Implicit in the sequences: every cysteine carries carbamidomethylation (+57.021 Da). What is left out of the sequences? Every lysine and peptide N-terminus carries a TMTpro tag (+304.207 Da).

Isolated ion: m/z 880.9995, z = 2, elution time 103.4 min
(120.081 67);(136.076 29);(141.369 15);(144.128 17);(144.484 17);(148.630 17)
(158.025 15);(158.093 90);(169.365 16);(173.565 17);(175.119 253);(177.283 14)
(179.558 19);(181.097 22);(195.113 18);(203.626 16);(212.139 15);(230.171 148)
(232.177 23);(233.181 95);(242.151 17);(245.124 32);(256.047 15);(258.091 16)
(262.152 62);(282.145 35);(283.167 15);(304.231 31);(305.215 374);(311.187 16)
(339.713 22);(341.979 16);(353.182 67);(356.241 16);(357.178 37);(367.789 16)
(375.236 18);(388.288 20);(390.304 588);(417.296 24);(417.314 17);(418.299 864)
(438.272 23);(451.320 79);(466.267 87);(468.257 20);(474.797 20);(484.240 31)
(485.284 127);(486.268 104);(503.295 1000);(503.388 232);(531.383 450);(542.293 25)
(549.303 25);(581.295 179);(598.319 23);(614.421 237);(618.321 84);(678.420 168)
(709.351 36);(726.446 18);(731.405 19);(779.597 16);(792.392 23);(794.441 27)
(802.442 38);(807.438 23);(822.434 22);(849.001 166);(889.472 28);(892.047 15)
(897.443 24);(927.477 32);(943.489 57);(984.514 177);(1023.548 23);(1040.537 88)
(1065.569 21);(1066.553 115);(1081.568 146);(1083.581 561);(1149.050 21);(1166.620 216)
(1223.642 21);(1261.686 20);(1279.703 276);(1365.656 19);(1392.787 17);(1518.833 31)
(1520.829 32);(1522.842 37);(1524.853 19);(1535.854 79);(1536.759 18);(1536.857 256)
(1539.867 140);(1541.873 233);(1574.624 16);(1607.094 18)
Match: IIM[+15.9949]PPSALDQLSR
Probability: 99%
Chemical formula: C71[13C]7H134N18[15N]2O23S
Precursor mass error: +1.0 ppm
Matched intensity: 71%
Source protein: Ubiquitin recognition factor in ER-associated degradation protein 1 (Ufd1, Q9ES53)
Taxon: Rattus norvegicus
Stretches of unproven order: none
Peak identities: [(158.093, "y1-NH3"), (175.119, "y1"), (195.113, "int(PP)"), (242.151, "int(QL)"), (245.124, "y2-NH3"), (262.152, "y2"), (282.145, "int(PPS)"), (305.215, "tag ion"), (353.182, "int(PPSA)"), (357.178, "int(LDQ)"), (375.236, "y3"), (390.304, "a1"), (418.299, "b1"), (466.267, "int(PPSAL)"), (484.240, "int(PSALD)"), (485.284, "y4-H2O"), (486.268, "y4-NH3"), (503.295, "y4"), (503.388, "a2"), (531.383, "b2"), (542.293, "y10++"), (581.295, "int(PPSALD)"), (614.421, "b3-CH4SO"), (618.321, "y5"), (678.420, "b3"), (731.405, "y6"), (802.442, "y7"), (849.001, "p-CH4SO++"), (889.472, "y8"), (1065.569, "y10-H2O"), (1066.553, "y10-NH3"), (1083.581, "y10"), (1166.620, "y11-CH4SO"), (1279.703, "y12-CH4SO")]

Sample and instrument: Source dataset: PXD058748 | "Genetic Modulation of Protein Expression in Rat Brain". The sample was prepared from Rattus norvegicus. Sample conditions: material: whole brain. Peptides were generated by digestion with trypsin. Spectra were recorded on Orbitrap Fusion using HCD fragmentation.